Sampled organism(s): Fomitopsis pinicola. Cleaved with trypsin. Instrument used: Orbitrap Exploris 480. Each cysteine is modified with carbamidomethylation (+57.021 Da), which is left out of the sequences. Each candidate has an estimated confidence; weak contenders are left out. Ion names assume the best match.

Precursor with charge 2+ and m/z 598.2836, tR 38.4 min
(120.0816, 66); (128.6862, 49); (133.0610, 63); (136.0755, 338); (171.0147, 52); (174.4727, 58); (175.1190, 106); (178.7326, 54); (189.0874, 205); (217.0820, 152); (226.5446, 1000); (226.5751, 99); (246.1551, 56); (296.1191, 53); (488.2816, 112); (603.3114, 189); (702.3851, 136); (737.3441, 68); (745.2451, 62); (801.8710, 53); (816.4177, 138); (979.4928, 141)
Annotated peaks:
175.1190: y1 +R
246.1551: y2 +A
488.2816: y4 +LE
603.3114: y5 +D
702.3851: y6 +V
816.4177: y7 +N
979.4928: y8 +Y
217.0820: b2 +SE
189.0874: a2
136.0755: Imm-Y
Rank 1: SEYNVDLEAR
Match confidence: secure
Modified residues: none; Molecular formula: C50H78N14O20; Monoisotopic mass: 1194.5517 Da; Error: +0.8 ppm; Share of listed intensity explained: 48%; Observed mass: 1194.553 Da; Residues whose order the peaks leave open: S1-E2, L7-E8